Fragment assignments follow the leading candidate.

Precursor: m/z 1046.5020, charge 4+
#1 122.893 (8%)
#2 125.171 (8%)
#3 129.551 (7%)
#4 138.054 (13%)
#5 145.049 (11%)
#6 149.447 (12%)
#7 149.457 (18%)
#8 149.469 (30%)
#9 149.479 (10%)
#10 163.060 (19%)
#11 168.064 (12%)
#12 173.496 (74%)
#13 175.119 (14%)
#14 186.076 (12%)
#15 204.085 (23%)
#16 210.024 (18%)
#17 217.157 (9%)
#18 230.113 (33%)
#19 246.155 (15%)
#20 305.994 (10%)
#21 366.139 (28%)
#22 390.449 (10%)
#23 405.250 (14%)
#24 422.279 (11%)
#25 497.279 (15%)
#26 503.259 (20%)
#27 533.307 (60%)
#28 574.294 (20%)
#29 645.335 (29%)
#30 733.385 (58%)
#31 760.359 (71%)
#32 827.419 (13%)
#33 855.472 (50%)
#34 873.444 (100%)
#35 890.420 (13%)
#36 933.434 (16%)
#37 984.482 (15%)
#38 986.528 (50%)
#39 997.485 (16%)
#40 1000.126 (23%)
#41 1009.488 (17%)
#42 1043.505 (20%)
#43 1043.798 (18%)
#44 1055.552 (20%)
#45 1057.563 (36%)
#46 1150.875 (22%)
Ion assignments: y8 = 873.444; y7 = 760.359; internal PPPLQ = 533.307; b7 = 733.385; y9 = 986.528; y10 = 1057.563; internal TQ = 230.113; y6 = 645.335; y31+++ = 1150.875; b10 = 1055.552; y5 = 574.294; y4 = 503.259; b19-H2O++ = 1009.488; y2 = 246.155; internal PPPL = 405.250; y1 = 175.119
Likeliest peptide: EAPPPLQPPQPPSPTEDEKMPPYDEETQAIIDAAQEAR
Conf.: strong, 90%
Molecular formula: C182H280N46O65S
Theoretical neutral mass: 4181.9739 Da
Precursor mass error: +1.2 ppm
Bonds covered: 11 of 37
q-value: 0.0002
Protein: Glucosidase 2 subunit beta (Prkcsh, O08795)
Organism: Mus musculus

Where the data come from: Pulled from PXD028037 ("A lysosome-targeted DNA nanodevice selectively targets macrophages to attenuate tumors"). Biological source: Mus musculus. Enzyme used for proteolysis: trypsin. These are HCD spectra acquired on Orbitrap Fusion Lumos.